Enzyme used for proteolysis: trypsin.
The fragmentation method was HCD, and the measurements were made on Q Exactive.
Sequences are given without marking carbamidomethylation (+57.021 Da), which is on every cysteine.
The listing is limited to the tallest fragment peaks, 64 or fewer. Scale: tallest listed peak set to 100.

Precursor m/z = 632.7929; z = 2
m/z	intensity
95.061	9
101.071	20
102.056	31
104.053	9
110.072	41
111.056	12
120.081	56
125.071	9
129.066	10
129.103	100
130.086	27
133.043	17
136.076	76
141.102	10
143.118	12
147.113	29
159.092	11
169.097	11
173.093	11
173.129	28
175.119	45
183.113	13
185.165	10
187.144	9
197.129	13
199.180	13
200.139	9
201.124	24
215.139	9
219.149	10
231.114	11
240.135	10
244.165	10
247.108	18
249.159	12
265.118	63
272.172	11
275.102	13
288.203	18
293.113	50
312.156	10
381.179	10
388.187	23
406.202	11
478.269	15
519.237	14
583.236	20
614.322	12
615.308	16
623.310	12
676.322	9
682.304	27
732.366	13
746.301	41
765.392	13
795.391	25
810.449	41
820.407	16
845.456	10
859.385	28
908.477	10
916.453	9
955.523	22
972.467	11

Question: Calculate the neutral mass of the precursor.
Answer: A neutral mass of 1263.571 Da follows from (m/z − 1.00728) × 2.

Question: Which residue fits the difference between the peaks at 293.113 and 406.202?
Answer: Measured gap 113.089 versus residue mass 113.084: a match to leucine or isoleucine (L/I).

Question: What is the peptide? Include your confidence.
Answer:
1) EYILYSDSM(ox)K - high, 99%

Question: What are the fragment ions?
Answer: 102.056 a1 | 104.053 immonium M | 129.103 y1-H2O | 130.086 y1-NH3 | 136.076 immonium Y | 147.113 y1 | 265.118 a2 | 275.102 b2-H2O | 293.113 b2 | 381.179 y3 | 388.187 b3-H2O | 406.202 b3 | 519.237 y5-CH4SO | 583.236 y5 | 682.304 y6-CH4SO | 746.301 y6 | 795.391 y7-CH4SO | 859.385 y7 | 908.477 y8-CH4SO | 972.467 y8

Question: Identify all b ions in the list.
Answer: b2 and b3.

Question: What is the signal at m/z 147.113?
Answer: The ion y1 gives the peak at m/z 147.113; it corresponds to the last residue (K), charge 1+.

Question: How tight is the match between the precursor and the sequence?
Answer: Error in ppm: +1.5 (calculated m/z 632.7919).

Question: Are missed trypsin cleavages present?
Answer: No.